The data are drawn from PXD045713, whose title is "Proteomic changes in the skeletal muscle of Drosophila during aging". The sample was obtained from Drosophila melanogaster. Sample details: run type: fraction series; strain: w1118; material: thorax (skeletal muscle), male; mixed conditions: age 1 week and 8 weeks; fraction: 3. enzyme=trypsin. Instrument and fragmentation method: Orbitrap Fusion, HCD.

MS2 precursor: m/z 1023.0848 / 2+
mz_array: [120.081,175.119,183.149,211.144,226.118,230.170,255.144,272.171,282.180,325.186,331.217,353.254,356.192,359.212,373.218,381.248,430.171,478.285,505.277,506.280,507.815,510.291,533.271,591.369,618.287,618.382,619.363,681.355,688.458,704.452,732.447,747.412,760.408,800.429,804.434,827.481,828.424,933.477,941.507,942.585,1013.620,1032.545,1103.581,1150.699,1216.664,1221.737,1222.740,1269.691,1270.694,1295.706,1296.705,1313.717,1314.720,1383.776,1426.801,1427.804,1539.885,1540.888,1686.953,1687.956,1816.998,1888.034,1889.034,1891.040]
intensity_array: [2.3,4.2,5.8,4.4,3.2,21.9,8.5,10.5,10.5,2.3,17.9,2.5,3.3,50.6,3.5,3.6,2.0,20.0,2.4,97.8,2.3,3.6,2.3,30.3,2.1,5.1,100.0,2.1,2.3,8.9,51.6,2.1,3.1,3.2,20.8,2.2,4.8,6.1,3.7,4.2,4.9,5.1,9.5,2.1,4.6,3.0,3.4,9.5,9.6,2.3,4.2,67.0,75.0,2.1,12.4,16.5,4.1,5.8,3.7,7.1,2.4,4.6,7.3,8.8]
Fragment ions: y1 +R (175.119), y2 +P (272.171), y3 +T (373.218), y7 (747.412), y8 +G (804.434), y9 +E (933.477), y10 +V (1032.545), y11 +A (1103.581), y12 +I (1216.664), y13 +P (1313.717), y14 +I (1426.801), y15 +I (1539.885), y16 +F (1686.953), b1 +[TMT6plex]-E (359.212), b2 +F (506.280), b3 +I (619.363), b4 +I (732.447), b6 +PI (942.585), b7 +A (1013.620), y2-17 (255.144), y3-17 (356.192), y13-18 (1295.706), a1 (331.217), a2 (478.285), a3 (591.369), a4 (704.452), IP-28 internal (183.149), IP internal (211.144), PIA internal (282.180), PIAV internal (381.248), PIAVE internal (510.291), imm(F) (120.081), whole tag (230.170), y13 M+1 (1314.720), y14 M+1 (1427.804), y15 M+1 (1540.888), y16 M+1 (1687.956)
Candidate peptides:
1. [TMT6plex]-EFIIPIAVEGGGFITPR: 99%
Calculated mass: 2044.1560 Da; Error: -0.5 ppm; Share of listed intensity explained: 87%; Bonds covered: 13 of 16; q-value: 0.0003; Measured neutral mass: 2044.155 Da